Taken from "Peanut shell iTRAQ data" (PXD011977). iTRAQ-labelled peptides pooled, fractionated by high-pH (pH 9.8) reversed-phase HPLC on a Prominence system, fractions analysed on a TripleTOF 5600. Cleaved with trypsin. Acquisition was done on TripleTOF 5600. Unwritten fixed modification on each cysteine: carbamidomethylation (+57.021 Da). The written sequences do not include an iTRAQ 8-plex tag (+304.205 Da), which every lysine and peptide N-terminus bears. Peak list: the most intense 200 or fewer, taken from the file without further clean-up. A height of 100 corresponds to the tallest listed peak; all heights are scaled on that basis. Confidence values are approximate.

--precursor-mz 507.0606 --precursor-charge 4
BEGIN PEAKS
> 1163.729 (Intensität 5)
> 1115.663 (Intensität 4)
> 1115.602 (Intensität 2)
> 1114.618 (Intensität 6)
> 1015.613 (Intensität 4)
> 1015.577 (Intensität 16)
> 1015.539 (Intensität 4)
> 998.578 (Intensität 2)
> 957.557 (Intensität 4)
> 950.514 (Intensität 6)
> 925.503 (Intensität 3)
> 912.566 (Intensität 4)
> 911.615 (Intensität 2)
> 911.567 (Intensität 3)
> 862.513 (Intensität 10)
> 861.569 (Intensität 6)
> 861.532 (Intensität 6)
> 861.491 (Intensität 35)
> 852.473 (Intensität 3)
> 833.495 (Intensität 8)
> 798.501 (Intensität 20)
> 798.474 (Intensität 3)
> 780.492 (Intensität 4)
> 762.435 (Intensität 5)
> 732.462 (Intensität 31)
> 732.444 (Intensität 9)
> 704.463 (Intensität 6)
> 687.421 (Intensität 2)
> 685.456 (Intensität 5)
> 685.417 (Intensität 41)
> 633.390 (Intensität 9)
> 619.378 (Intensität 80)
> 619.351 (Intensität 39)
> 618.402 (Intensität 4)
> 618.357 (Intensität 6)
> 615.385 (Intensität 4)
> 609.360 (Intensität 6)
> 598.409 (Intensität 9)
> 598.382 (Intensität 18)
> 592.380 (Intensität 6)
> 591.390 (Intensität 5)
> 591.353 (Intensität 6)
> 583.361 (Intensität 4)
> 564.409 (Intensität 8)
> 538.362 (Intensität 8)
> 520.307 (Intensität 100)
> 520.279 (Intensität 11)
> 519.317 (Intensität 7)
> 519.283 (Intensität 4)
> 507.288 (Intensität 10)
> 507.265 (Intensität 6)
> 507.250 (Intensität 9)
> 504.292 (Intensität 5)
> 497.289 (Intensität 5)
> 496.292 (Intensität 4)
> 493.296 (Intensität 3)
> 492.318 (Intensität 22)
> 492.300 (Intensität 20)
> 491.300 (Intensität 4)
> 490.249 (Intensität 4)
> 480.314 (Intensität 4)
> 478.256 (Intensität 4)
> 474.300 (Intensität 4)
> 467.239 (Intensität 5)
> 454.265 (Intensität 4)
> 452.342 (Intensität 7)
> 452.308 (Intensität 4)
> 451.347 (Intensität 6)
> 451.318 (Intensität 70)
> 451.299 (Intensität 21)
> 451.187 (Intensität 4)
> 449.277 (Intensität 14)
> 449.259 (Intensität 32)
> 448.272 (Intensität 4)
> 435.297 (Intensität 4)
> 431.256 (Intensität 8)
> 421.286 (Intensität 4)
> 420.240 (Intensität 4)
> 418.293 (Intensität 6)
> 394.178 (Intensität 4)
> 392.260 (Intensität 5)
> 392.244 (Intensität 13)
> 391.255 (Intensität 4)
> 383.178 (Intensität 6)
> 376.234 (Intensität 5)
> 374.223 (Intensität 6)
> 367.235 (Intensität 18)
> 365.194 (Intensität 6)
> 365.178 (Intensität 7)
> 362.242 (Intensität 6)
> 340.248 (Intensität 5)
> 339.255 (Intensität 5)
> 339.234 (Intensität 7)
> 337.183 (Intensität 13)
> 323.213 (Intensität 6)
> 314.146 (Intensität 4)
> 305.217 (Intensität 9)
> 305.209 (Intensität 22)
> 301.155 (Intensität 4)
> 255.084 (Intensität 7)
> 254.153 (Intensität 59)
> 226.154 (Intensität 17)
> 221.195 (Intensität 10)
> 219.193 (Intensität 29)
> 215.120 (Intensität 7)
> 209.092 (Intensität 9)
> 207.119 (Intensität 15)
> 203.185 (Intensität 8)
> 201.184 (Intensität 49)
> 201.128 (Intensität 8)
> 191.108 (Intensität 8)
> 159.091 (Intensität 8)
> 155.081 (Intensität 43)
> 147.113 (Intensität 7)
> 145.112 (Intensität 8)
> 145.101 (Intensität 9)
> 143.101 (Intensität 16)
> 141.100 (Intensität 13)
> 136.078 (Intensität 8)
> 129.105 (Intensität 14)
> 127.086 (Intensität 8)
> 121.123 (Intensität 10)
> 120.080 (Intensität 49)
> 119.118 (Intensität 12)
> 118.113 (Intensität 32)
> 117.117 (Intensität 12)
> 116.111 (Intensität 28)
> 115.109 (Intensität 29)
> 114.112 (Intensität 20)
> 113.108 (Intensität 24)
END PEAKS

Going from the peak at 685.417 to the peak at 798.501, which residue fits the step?
The gap amounts to 113.084; the matching residue is leucine or isoleucine (L/I) at residue mass 113.084.

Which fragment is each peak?
y(1) +K	451.318
y(2) +F	598.382
y(3) +S	685.417
y(4) +L	798.501
b(1) +S	392.244
b(2) +G	449.259
b(3) +A	520.307
b(4) +V	619.378
b(5) +L	732.462
b(6) +E	861.491
b(8) +PG	1015.577
b(9) +V	1114.618
y(4)-H2O	780.492
b(2)-H2O	431.256
a(3)	492.300
a(5)	704.463
PGVI internal	367.235
PGVIL internal	480.314
tag reporter	113.108
tag reporter	114.112
tag reporter	115.109
tag reporter	116.111
tag reporter	117.117
tag reporter	118.113
tag reporter	119.118

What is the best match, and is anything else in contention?
SGAVLEPGVILSFK
Conf.: very strong, 99%

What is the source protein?
Translation initiation factor eIF2B subunit epsilon (Ahy_A06g027457, A0A445CNQ1), residues 417 to 430 (not unique: other genes encoding it, 1).